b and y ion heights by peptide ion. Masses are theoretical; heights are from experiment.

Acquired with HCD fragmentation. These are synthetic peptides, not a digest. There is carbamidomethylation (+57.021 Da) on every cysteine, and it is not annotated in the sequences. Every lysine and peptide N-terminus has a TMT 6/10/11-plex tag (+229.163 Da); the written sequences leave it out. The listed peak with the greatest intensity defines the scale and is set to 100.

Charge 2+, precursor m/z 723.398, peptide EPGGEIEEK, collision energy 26
1087.583:100 <y8>
359.213:99 <b1>
544.295:33 <y8²⁺>
376.276:15 <y1>
505.318:12 <y2>
634.361:9 <y3>
747.445:9 <y4>
941.478:9 <b7>
699.351:8 <b5>
1070.520:8 <b8>
933.509:4 <y6>
456.266:2 <b2>
513.287:2 <b3>
876.488:2 <y5>
990.531:2 <y7>
570.308:1 <b4>

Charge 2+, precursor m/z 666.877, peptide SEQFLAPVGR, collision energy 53
574.303:100 <b3>
446.245:71 <b2>
175.119:51 <y1>
721.372:37 <b4>
317.202:33 <b1>
428.262:19 <y4>
232.140:16 <y2>
499.299:10 <y5>
834.456:5 <b5>
331.209:4 <y3>
612.383:4 <y6>
250.153:3 <y5²⁺>
759.451:1 <y7>
887.510:1 <y8>

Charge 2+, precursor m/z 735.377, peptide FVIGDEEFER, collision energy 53
377.239:100 <b1>
175.119:81 <y1>
476.307:53 <b2>
761.440:28 <b5>
451.230:16 <y3>
589.391:13 <b3>
709.315:12 <y5>
304.162:8 <y2>
646.413:8 <b4>
580.273:7 <y4>
890.482:4 <b6>
881.364:2 <y7>
1019.525:1 <b7>

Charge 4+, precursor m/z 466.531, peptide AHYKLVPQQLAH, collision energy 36
320.201:100 <b4³⁺>
479.797:48 <b4²⁺>
438.266:37 <b2>
357.895:29 <b5³⁺>
536.339:24 <b5²⁺>
156.077:20 <y1>
301.168:11 <b3²⁺>
585.874:11 <b6²⁺>
693.368:11 <y6>
219.637:10 <b2²⁺>
347.188:9 <y6²⁺>
227.114:8 <y2>
301.207:6 <b1>
340.198:5 <y3>
468.257:5 <y4>
390.918:2 <b6³⁺>
596.315:2 <y5>
601.330:1 <b3>

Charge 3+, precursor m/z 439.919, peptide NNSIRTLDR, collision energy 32
572.320:100 <b8²⁺>
175.119:78 <y1>
545.288:39 <b3>
458.256:33 <b2>
504.278:28 <y4>
344.213:11 <b1>
407.740:11 <b5²⁺>
514.806:11 <b7²⁺>
290.146:6 <y2>
403.230:6 <y3>
658.372:6 <b4>

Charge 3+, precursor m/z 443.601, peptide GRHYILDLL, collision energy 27
542.809:100 <b7²⁺>
599.351:26 <b8²⁺>
132.102:11 <y1>
428.753:4 <b5²⁺>
485.295:3 <b6²⁺>
443.293:2 <b2>
245.186:1 <y2>

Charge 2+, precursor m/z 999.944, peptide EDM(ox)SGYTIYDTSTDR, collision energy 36
579.273:100 <y5>
474.240:63 <b2>
175.119:56 <y1>
359.213:21 <b1>
1291.580:15 <y11>
970.448:11 <y8>
857.364:9 <y7>
1378.612:9 <y12>
1071.495:8 <y9>
478.226:7 <y4>
694.300:7 <y6>
1029.440:7 <b7>
290.146:5 <y2>
928.392:5 <b6>
1142.524:5 <b8>
391.194:4 <y3>
765.329:4 <b5>
621.275:3 <b3>
1420.614:3 <b10>
708.307:2 <b4>
1234.559:2 <y10>